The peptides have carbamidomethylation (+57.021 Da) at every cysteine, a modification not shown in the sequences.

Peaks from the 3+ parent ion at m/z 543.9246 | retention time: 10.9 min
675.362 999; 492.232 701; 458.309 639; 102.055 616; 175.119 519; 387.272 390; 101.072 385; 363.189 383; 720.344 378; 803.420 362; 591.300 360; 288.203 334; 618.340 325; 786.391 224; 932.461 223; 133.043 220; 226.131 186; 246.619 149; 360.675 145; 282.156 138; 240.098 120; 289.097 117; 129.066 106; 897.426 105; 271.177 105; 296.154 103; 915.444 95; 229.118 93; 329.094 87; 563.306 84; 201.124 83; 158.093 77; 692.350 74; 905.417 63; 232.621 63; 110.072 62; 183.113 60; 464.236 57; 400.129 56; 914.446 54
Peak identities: 175.119 is y1+; 288.203 is y2+; 387.272 is y3+; 458.309 is y4+; 618.340 is y5+; 675.362 is y6+; 803.420 is y7+; 932.461 is y8+; 158.093 is y1-NH3+; 271.177 is y2-NH3+; 786.391 is y7-NH3+; 914.446 is y8-H2O+; 915.444 is y8-NH3+; 133.043 is a1+; 201.124 is EV-CO internal; 229.118 is EV internal; 289.097 is GCA internal; 101.072 is immonium Q; 102.055 is immonium E; 110.072 is immonium H
Best hit: CRH[Oxidation]EVEQGCAVLR
Match probability: 0.70
Lower-ranked matches: none
Observed mass: 1628.752 Da

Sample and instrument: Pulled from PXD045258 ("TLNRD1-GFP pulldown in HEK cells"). Sample from Homo sapiens. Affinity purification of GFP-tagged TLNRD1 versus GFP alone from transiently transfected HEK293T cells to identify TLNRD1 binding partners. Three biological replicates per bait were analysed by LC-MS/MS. Sample details: strain: HEK293T; material: cell lysate; genotype: transient expression of GFP-TLNRD1; treatment: GFP-TLNRD1 bait; medium: DMEM with 10% fetal bovine serum; extract: GFP-Trap pulldown. Digested with trypsin. MS/MS on Orbitrap Fusion Lumos, fragmentation by HCD.